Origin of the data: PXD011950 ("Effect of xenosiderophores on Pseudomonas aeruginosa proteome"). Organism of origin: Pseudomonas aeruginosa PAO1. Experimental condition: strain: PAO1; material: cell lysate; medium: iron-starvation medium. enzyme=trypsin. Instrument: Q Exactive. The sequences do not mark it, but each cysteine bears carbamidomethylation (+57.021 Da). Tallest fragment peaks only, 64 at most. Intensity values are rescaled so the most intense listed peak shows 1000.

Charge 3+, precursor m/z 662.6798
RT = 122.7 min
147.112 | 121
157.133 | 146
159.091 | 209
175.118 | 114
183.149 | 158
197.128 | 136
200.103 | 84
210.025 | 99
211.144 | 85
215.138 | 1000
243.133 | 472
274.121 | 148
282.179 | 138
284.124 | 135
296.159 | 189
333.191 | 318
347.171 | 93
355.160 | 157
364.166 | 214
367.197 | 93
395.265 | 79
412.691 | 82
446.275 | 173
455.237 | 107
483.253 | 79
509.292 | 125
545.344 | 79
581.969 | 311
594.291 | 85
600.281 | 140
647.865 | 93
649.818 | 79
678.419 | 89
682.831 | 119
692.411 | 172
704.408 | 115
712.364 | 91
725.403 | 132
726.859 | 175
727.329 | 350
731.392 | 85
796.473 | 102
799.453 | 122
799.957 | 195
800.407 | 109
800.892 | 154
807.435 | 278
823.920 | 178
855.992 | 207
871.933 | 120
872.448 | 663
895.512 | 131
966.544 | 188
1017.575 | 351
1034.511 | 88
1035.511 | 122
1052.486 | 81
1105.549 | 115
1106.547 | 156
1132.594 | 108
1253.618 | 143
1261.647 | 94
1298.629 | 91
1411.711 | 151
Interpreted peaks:
147.112  y1+
333.191  y2+
446.275  y3+
545.344  y4+
692.411  y5+
807.435  y6+
1017.575  y8+
509.292  y8++
1132.594  y9+
1261.647  y10+
823.920  y14++
872.448  y15++
581.969  y15+++
243.133  b2+
215.138  a2+
183.149  internal PL-CO
211.144  internal PL
284.124  internal EPG
355.160  internal PGEA
483.253  internal PGEAK
159.091  W immonium
Putative IDs:
1. IEPGEAKEDPLDFVLWK [0.99]
Elemental formula: C93H140N20O28 | Error: +1.5 ppm | Protein: Cysteine--tRNA ligase (cysS, Q9I2U7) | Residues: 169-185 | Species: Pseudomonas aeruginosa